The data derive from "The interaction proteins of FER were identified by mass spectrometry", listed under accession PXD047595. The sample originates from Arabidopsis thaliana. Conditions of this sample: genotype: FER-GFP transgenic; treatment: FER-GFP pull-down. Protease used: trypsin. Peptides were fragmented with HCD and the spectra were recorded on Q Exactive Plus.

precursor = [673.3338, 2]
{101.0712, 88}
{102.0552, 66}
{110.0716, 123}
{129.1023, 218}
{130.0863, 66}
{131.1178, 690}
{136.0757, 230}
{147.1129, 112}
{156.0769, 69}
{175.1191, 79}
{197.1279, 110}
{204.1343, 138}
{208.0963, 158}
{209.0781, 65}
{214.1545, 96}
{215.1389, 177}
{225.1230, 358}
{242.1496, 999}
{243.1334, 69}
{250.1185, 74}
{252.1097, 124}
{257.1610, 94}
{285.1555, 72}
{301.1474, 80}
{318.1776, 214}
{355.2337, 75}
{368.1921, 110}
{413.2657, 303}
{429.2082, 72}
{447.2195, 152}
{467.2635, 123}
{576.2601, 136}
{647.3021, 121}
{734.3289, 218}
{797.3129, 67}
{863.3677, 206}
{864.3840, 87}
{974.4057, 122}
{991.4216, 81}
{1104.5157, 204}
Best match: LQLQESAEENGK, 99%
Precursor mass error: +0.7 ppm | Bond coverage: 10 of 11 | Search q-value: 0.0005 | Precursor neutral mass: 1344.653 Da
Assignments: b2 at 242.15; b2-NH3 at 225.12; y7 at 734.33; y1-H2O at 129.10; y3 at 318.18; y8 at 863.37; y10 at 1104.52; y4 at 447.22; y2 at 204.13; y5 at 576.26; y9-NH3 at 974.41; y6 at 647.30; y1 at 147.11; a2 at 214.15; immonium Q at 101.07; y9 at 991.42; y3-NH3 at 301.15; b3 at 355.23; y4-H2O at 429.21; y1-NH3 at 130.09; immonium E at 102.06